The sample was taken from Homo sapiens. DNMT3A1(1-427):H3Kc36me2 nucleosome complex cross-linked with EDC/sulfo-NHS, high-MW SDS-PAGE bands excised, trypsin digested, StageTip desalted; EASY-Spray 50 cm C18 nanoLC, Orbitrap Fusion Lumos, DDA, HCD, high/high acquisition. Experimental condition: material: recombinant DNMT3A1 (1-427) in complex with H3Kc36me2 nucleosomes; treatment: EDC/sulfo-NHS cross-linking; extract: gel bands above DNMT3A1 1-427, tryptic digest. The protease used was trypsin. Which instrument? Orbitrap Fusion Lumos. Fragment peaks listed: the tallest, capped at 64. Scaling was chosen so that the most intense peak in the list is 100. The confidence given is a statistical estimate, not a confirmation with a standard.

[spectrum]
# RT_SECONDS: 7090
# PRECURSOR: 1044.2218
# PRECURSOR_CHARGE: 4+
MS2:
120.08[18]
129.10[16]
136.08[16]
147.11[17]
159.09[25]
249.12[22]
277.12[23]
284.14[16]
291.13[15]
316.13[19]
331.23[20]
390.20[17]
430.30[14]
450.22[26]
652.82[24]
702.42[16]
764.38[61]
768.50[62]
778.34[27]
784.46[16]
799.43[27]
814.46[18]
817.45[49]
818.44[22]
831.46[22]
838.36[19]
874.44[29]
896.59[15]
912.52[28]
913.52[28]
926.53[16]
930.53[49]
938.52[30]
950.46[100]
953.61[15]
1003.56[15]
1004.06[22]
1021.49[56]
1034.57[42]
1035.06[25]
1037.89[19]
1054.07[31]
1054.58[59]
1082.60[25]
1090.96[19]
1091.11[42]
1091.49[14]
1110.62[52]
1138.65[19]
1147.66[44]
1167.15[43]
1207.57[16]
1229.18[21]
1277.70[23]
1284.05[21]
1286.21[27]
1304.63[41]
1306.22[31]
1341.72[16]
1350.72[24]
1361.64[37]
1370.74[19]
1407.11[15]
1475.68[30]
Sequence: HM[+15.9949]NADTDYSIAEAAFNK[+100.0160]GETAMTINGPWAWSNIDTSK, very low; else HMNADTDYSIAEAAFNK[+100.0160]GETAM[+15.9949]TINGPWAWSNIDTSK, very low
Neutral mass: 4172.858 Da
Labelled peaks for the first candidate:
Imm-F 120.08
y1-H2O 129.10
Imm-Y 136.08
y1 147.11
y3-H2O 2+ 159.09
y4 450.22
y11 2+ 652.82
y7 764.38
y8 950.46
y9 1021.49
y10 1207.57
y11 1304.63
y12 1361.64
b25 2+ 1407.11
y13 1475.68